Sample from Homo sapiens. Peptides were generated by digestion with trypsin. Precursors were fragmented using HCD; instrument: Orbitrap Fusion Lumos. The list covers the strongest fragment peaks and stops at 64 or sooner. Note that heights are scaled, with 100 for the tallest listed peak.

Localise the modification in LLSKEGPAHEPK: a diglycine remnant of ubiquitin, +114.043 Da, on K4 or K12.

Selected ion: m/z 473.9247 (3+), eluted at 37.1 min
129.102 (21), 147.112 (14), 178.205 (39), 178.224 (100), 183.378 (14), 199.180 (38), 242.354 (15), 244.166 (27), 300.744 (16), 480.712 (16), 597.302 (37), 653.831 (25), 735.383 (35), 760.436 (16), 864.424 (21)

y2 at 244.166, y7 at 735.383 and y8 at 864.424 will fit K4 but will not fit K12. The location is K4: LLSK[GG]EGPAHEPK.

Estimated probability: 99%
Fragment assignments: y1-H2O (129.102), y1 (147.112), a2 (199.180), y2 (244.166), y10++ (597.302), y7 (735.383), y8 (864.424)